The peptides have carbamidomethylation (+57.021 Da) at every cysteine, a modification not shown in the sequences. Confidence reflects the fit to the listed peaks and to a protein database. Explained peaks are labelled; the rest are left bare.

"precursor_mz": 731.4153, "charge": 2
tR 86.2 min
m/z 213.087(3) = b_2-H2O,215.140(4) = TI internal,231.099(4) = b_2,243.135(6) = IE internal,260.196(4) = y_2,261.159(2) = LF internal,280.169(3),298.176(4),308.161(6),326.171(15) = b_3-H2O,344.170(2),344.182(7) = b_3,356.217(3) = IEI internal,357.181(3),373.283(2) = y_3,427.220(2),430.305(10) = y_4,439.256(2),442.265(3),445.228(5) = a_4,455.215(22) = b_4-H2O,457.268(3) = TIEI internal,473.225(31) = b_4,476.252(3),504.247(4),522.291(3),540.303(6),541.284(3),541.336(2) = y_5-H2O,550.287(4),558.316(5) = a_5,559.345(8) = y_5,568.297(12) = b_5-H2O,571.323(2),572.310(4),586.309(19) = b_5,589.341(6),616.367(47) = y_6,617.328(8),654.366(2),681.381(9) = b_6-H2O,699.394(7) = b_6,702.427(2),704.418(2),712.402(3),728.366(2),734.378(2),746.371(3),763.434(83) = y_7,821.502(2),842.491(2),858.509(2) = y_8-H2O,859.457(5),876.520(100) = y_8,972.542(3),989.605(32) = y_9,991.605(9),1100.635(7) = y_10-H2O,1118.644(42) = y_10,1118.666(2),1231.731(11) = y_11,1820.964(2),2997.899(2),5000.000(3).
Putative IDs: {"ETIEILFGEGLIK": "99%"}
Modifications: none | Chemical formula: C68H112N14O21 | Monoisotopic mass: 1460.8126 Da | Bond coverage: 10 of 12 | Order taken from the database: E1-T2, I12-K13

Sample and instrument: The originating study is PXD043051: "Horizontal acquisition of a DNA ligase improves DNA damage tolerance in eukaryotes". The biological source of the sample is Adineta vaga. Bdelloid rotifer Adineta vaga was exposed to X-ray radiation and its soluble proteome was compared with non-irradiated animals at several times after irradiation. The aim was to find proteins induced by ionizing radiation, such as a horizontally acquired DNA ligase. Sample details: material: whole animal soluble protein extract. The digestion used trypsin. The spectra were recorded on timsTOF Pro.